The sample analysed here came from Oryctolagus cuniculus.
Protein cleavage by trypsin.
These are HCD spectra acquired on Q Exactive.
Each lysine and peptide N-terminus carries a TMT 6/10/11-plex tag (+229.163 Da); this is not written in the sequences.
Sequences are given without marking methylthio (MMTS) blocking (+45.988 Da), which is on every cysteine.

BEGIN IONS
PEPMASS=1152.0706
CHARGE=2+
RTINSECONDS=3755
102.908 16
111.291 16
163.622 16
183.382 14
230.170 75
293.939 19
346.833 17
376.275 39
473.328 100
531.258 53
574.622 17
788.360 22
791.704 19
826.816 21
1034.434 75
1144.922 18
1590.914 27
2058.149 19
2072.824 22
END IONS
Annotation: 230.17 [intact tag]; 376.28 [y1]; 473.33 [y2]; 531.26 [b3]; 788.36 [b5]; 1034.43 [b7]
Best match: GEDQEMDVYASTQFPK, probability 0.90
Formula: C95[13C]8H157N21[15N]2O34S; Mass error: +3.2 ppm; Intensity explained: 60%; Bonds covered: 5 of 15; From protein: Aldehyde oxidase 1 (AOX1, P80456); Protein positions: 760-775; Organism: Oryctolagus cuniculus; Precursor neutral mass: 2302.127 Da; Order taken from the database: G1-D3, Q4-E5, M6-D7, V8-F14